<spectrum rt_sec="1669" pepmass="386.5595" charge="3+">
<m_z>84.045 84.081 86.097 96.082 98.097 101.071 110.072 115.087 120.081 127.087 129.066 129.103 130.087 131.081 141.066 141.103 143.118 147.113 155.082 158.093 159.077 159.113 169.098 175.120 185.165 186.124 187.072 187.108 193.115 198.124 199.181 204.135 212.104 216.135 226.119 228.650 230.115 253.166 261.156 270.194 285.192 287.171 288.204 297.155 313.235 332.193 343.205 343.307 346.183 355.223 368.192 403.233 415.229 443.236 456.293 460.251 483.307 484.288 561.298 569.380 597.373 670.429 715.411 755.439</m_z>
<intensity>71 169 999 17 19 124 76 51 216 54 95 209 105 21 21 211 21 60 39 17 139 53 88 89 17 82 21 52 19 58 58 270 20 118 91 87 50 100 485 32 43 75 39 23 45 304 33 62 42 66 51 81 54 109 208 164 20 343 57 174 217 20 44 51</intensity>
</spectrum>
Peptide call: no peptide assigned

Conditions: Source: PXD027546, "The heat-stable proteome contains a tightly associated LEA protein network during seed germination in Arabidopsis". Species: Arabidopsis thaliana. The study follows Arabidopsis seed germination over 72 hours, from dry seed through 24, 36, 48, 60 and 72 hours after imbibition. It focuses on the heat-stable proteome, including late embryogenesis abundant proteins, alongside primary metabolites. Three biological replicates per time point were used for proteomics. Sample details: strain: Col-0; genotype: wild type; extract: heat-stable protein fraction. Protease: trypsin. Precursors were fragmented using HCD; instrument: Q Exactive HF.